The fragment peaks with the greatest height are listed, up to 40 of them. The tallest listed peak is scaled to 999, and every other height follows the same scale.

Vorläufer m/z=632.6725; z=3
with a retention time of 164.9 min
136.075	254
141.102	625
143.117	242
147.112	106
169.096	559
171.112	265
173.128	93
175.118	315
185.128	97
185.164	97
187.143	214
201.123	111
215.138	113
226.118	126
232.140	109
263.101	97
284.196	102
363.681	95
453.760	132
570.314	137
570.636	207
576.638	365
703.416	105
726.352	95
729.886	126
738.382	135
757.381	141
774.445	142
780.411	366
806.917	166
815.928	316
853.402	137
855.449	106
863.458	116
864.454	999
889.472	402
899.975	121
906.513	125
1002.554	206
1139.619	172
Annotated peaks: y(1) at 147.112 | y(7) at 738.382 | y(8) at 853.402 | y(14)++ at 757.381 | y(15)++ at 806.917 | y(16)++ at 863.458 | b(2) at 171.112 | b(3) at 284.196 | a(2) at 143.117 | imm. Y at 136.075
Proposed sequence: VALVGK(cam)GLTFDSGGYNLK - very low, 35%; or none of these - moderate, 65%
Observed mass: 1894.996 Da

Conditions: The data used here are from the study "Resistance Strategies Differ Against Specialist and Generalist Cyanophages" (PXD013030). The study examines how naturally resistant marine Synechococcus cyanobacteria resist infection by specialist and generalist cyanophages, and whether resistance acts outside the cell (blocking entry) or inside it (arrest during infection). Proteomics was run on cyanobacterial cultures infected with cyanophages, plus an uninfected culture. Sample details: organism: Synechococcus; treatment: cyanophage infection. Enzymatic digestion was performed using trypsin. Mass spectrometer: Q Exactive. Fragmentation method: HCD.